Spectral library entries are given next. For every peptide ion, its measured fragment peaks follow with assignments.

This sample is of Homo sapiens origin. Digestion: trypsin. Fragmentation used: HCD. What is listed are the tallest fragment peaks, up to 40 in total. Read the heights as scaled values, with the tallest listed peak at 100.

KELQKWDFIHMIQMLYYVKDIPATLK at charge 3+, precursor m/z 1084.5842
110.072	14	imm. H
129.102	35	y1-H2O
147.113	21	y1
240.135	19	b2-H2O
242.150	15	internal LQ
260.196	14	y2
361.244	19	y3
529.334	100	y5
627.381	31	b5
642.420	44	y6
663.352	31	b10^2
690.874	27	?
728.873	42	b11^2
729.374	42	b11^2 iso1
757.448	34	y7
785.414	40	b12^2
849.444	39	b13^2
885.547	41	y8
914.969	44	b14^2
928.485	20	b7
971.505	38	b15^2
984.610	29	y9
1053.043	29	b16^2
1079.244	27	?
1134.570	17	b17^2
1135.074	26	b17^2 iso1
1147.675	42	y10
1184.101	17	b18^2
1188.645	23	b9
1220.636	16	?
1305.671	18	b20^2
1310.735	51	y11
1313.205	21	?
1362.202	16	b21^2
1362.714	30	b21^2 iso1
1377.714	18	?
1423.820	24	y12
1554.861	22	y13
1682.909	15	y14
1683.921	19	y14 iso1
Est. probability: 0.99

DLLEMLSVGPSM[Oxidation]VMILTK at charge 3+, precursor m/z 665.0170
147.113	11	y1
159.113	8	?
183.113	7	?
201.123	100	a2
215.139	7	internal LT
217.137	10	internal ML-CO
229.118	71	b2
243.134	29	internal LE
245.131	8	internal ML
248.160	24	y2
261.090	10	internal EM
314.152	9	?
342.202	23	b3
361.244	26	y3
374.174	18	internal LEM
411.223	8	?
425.183	7	?
443.195	10	?
471.246	22	b4
474.328	16	y4
486.283	7	y9-CH4SO^2
518.282	49	y9^2
537.788	8	y10-H2O^2
542.261	8	?
546.793	43	y10^2
596.327	8	y11^2
602.285	14	b5
605.369	25	y5
639.337	9	?
704.438	22	y6
715.367	7	b6
851.471	14	y7
874.504	8	y8-CH4SO
938.504	20	y8
971.559	13	y9-CH4SO
1028.580	23	y10-CH4SO
1035.556	29	y9
1092.578	50	y10
1191.646	8	y11
1278.677	11	y12
Est. probability: 0.99